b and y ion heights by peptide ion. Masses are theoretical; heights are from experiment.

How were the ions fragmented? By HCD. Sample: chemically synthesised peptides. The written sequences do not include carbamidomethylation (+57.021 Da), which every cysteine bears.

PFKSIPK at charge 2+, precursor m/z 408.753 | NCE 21
(147.113;22) (y1)
(244.166;84) (y2)
(245.128;46) (b2)
(286.692;3) (y5 2+)
(335.700;10) (b6 2+)
(357.250;4) (y3)
(360.226;12) (y6 2+)
(373.223;18) (b3)
(444.282;25) (y4)
(460.255;11) (b4)
(572.377;100) (y5)
(670.392;10) (b6)
(719.445;82) (y6)

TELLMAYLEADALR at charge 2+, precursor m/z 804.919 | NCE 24
(175.119;8) (y1)
(231.098;38) (b2)
(344.182;71) (b3)
(359.240;7) (y3)
(457.266;36) (b4)
(474.267;11) (y4)
(545.304;21) (y5)
(588.306;16) (b5)
(659.343;22) (b6)
(674.347;48) (y6)
(689.874;8) (y12 2+)
(787.431;66) (y7)
(822.407;16) (b7)
(935.491;7) (b8)
(950.494;95) (y8)
(1021.531;100) (y9)
(1064.533;5) (b9)
(1135.570;2) (b10)
(1152.572;92) (y10)
(1265.656;30) (y11)
(1378.740;11) (y12)

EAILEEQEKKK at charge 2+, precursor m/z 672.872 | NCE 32
(147.113;70) (y1)
(201.087;100) (b2)
(275.208;39) (y2)
(314.171;67) (b3)
(403.303;23) (y3)
(427.255;14) (b4)
(459.748;13) (y7 2+)
(516.290;23) (y8 2+)
(572.832;61) (y9 2+)
(608.351;16) (y10 2+)
(789.446;43) (y6)
(918.489;71) (y7)
(1031.573;99) (y8)
(1144.657;19) (y9)

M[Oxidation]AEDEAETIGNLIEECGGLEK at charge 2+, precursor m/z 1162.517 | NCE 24
(147.113;3) (y1)
(219.080;6) (b2)
(276.155;4) (y2)
(348.122;7) (b3)
(446.261;3) (y4)
(463.149;9) (b4)
(503.282;7) (y5)
(592.192;13) (b5)
(663.229;7) (b6)
(663.313;10) (y6)
(792.272;13) (b7)
(792.356;7) (y7)
(893.319;13) (b8)
(921.398;33) (y8)
(1006.403;17) (b9)
(1034.482;21) (y9)
(1053.481;3) (y19 2+)
(1063.425;4) (b10)
(1147.566;11) (y10)
(1177.468;4) (b11)
(1261.609;14) (y11)
(1290.552;11) (b12)
(1318.631;100) (y12)
(1403.636;7) (b13)
(1431.715;23) (y13)
(1532.762;31) (y14)
(1661.805;19) (y15)
(1732.842;10) (y16)
(1861.885;3) (y17)
(1976.912;3) (y18)

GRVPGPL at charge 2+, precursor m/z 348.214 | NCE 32
(132.102;1) (y1)
(214.130;12) (b2)
(229.155;21) (y2)
(282.666;3) (b6 2+)
(286.176;2) (y3)
(313.198;9) (b3)
(383.229;1) (y4)
(410.251;1) (b4)
(467.272;100) (b5)